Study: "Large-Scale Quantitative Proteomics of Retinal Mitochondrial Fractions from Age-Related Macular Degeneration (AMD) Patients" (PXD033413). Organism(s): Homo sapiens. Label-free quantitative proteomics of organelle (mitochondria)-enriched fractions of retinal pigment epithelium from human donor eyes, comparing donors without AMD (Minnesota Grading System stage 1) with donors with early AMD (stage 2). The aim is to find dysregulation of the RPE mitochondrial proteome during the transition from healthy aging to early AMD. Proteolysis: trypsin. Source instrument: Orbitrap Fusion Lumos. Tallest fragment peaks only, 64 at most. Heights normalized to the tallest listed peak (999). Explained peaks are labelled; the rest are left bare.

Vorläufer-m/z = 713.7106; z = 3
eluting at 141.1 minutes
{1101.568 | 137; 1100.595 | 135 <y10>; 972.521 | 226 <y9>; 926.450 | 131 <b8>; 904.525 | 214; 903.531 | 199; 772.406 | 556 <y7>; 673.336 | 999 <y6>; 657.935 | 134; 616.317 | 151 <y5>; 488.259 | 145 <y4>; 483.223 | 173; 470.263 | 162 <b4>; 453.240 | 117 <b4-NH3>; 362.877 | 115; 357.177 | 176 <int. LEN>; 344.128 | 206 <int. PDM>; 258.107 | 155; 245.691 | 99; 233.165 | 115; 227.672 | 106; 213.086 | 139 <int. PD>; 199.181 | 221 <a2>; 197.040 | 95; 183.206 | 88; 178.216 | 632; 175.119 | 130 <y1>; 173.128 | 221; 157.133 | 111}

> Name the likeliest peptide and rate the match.
LLENIPDMLQSLVGQQNAR - 0.99